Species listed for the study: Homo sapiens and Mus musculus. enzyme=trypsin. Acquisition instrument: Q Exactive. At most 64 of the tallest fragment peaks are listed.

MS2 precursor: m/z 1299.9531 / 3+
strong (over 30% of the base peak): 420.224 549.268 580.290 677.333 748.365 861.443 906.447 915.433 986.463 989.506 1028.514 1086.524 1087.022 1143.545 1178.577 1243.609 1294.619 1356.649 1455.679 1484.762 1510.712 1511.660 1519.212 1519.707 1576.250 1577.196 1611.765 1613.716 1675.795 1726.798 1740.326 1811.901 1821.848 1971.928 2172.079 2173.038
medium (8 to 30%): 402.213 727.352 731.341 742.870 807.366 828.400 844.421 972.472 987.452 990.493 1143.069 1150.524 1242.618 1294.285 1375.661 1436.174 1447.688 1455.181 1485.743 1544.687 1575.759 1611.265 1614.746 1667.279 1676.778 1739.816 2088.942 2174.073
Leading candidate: AGKYEQAIQC[Carbamidomethyl]YTEAISLC[Carbamidomethyl]PTEKNVDLSTFYQNR
Reliability: 99%
Alternative assignments: none close
Modifications: carbamidomethylation on C10 and carbamidomethylation on C18
Formula: C169H261N45O57S2
Theoretical neutral mass: 3896.8349 Da
Cleavages seen: 20 of 32
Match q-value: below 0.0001
Observed mass: 3896.837 Da
Stretches of unproven order: A1-Y4, C10-E13, S16-L17, P19-E21, Y30-R33
Labelled peaks: y4+ = 580.29 | y5+ +F = 727.35 | y6+ +T = 828.40 | y7+ +S = 915.43 | y8+ +L = 1028.51 | y9+ +D = 1143.55 | y10+ +V = 1242.62 | y11+ +N = 1356.65 | y12+ +K = 1484.76 | y12++ = 742.87 | y15+ +PTE = 1811.90 | y15++ = 906.45 | y16+ +C[Carbamidomethyl] = 1971.93 | y16++ = 986.46 | y18+ +SL = 2172.08 | y18++ = 1086.52 | y19++ +I = 1143.07 | y20++ +A = 1178.58 | y24++ = 1455.18 | y25++ +Q = 1519.21 | y26++ +I = 1575.76 | y27++ +A = 1611.27 | y29++ +EQ = 1739.82 | b4+ = 420.22 | b5+ +E = 549.27 | b6+ +Q = 677.33 | b7+ +A = 748.37 | b8+ +I = 861.44 | b9+ +Q = 989.51 | b14+ = 1613.72 | b14++ = 807.37 | b15+ +I = 1726.80 | y25-NH3++ = 1510.71 | b4-H2O+ = 402.21 | b7-NH3+ = 731.34 | b8-NH3+ = 844.42 | b9-NH3+ = 972.47 | precursor-NH3+++ = 1294.29 | y18++ 13C = 1087.02 | precursor-NH3+++ 13C = 1294.62 | y24++ 13C = 1455.68 | y25++ 13C = 1519.71 | y27++ 13C = 1611.77 | y29++ 13C = 1740.33